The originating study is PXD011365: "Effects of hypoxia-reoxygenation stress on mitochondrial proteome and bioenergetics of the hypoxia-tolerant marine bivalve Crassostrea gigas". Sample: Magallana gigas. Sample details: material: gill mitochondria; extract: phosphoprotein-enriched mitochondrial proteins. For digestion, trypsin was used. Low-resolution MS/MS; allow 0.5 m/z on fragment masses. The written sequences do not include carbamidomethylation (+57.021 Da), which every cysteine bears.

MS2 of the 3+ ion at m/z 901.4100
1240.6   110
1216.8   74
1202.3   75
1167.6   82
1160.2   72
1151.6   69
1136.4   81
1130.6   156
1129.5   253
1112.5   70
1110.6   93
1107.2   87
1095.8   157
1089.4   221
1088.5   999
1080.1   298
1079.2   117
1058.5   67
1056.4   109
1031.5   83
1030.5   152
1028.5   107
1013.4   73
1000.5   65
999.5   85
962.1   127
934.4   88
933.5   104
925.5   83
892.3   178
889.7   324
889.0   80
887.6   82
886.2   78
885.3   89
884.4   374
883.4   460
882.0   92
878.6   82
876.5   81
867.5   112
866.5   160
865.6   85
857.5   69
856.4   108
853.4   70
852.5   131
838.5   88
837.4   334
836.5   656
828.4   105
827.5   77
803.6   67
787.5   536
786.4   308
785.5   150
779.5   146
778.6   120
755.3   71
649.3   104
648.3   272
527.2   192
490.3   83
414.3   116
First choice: LWNLPCVFVCENNGYGMGTSVER
Certainty: 99%
Also possible: n/a
Modified residues: only the fixed ones | Precursor error: -0.2 ppm | Intensity explained: 54% | Cleavages seen: 12 of 22 | Precursor neutral mass: 2701.208 Da | Order taken from the database: L1-W2, P5-V7, C10-N13, G18-T19, S20-R23
Peak identities:
1240.6   110 = ?
1216.8   74 = ?
1202.3   75 = y21 2+
1167.6   82 = ?
1160.2   72 = ?
1151.6   69 = ?
1136.4   81 = ?
1130.6   156 = b9 isotope
1129.5   253 = b9
1112.5   70 = b9-NH3
1110.6   93 = ?
1107.2   87 = b19 2+
1095.8   157 = ?
1089.4   221 = ?
1088.5   999 = y19 2+
1080.1   298 = ?
1079.2   117 = ?
1058.5   67 = ?
1056.4   109 = y10
1031.5   83 = b8 isotope
1030.5   152 = b8
1028.5   107 = ?
1013.4   73 = b8-NH3
1000.5   65 = y9 isotope
999.5   85 = y9
962.1   127 = ?
934.4   88 = ?
933.5   104 = ?
925.5   83 = ?
892.3   178 = ?
889.7   324 = ?
889.0   80 = ?
887.6   82 = ?
886.2   78 = ?
885.3   89 = ?
884.4   374 = ?
883.4   460 = b7
882.0   92 = ?
878.6   82 = ?
876.5   81 = ?
867.5   112 = b7-NH3 isotope
866.5   160 = b7-NH3
865.6   85 = ?
857.5   69 = ?
856.4   108 = ?
853.4   70 = ?
852.5   131 = b14 2+
838.5   88 = ?
837.4   334 = y8 isotope
836.5   656 = y8
828.4   105 = ?
827.5   77 = ?
803.6   67 = ?
787.5   536 = y14 2+
786.4   308 = ?
785.5   150 = ?
779.5   146 = y7
778.6   120 = ?
755.3   71 = ?
649.3   104 = y6 isotope
648.3   272 = y6
527.2   192 = b4
490.3   83 = y4
414.3   116 = b3